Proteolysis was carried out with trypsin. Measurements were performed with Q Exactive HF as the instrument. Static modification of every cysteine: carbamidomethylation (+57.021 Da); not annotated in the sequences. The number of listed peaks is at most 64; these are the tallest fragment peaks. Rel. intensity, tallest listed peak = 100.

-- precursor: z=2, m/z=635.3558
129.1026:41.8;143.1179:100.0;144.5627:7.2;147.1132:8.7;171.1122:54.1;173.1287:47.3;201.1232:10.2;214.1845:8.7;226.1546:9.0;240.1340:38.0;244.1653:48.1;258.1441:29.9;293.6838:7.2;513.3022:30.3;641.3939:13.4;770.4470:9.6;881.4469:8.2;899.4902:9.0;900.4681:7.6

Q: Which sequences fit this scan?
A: AVSLEEKPATPK
Conf.: high
Other contenders: n/a

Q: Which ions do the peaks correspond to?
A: 129.1026 y1-18, 143.1179 a2, 147.1132 y1, 171.1122 b2, 173.1287 internal-SL-28, 201.1232 internal-SL, 226.1546 y2-18, 240.1340 b3-18, 244.1653 y2, 258.1441 b3, 513.3022 y5, 641.3939 y6, 770.4470 y7, 899.4902 y8